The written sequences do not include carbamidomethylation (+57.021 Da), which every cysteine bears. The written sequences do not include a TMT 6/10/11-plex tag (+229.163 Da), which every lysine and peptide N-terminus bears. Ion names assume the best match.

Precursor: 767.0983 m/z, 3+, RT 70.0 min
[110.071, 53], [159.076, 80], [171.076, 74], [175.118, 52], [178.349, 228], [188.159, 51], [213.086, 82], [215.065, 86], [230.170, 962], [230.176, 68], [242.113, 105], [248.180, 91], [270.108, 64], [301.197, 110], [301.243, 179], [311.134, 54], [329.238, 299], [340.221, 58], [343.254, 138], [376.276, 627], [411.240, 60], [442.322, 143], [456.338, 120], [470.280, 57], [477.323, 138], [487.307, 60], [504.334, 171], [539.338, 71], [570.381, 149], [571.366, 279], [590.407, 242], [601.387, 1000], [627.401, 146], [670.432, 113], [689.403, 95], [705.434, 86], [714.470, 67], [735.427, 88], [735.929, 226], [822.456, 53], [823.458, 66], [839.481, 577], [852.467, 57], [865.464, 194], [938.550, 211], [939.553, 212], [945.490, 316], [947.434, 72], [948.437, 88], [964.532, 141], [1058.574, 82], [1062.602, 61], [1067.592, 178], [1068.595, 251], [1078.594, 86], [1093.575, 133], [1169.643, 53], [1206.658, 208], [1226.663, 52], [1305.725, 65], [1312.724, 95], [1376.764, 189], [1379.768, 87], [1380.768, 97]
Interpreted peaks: y1 +K = 376.276, y2 +Q = 504.334, y3 +P = 601.387, y3^2 = 301.197, y4 +I = 714.470, y15^2 = 865.464, b1 +L = 343.254, b2 +L = 456.338, b3 +N = 570.381, b4 +G = 627.401, b6 +PD = 839.481, b7 +V = 938.550, b8 +E = 1067.592, b6-17 = 822.456, internal-GPD = 270.108, tag ion = 230.170, b7 isotope = 939.553
Peptide: LLNGPDVETGTSTAIPQK (0.99)
Chemical formula: C95[13C]8H173N23[15N]2O33 | Bonds covered: 11 of 17 | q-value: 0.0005 | Species: Mus musculus | Neutral mass: 2298.273 Da | Residues whose order the peaks leave open: P5-D6, T9-A14
Another precursor seems to contribute: VIEVCDLTK/2 at m/z 767.95, with b2 = 442.322, y2 = 477.323, b3 = 571.366, y3 = 590.407, b4 = 670.432, y4 = 705.434, b6 = 945.490, y6 = 964.532, b7 = 1058.574, y7 = 1093.575, y8 = 1206.658

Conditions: The study covers Homo sapiens and Mus musculus. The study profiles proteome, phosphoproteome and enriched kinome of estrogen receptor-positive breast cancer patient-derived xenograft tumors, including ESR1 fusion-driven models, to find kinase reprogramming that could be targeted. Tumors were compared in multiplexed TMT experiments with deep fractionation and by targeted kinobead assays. Digestion enzyme: trypsin. Instrument: LTQ Orbitrap (fragmentation by HCD).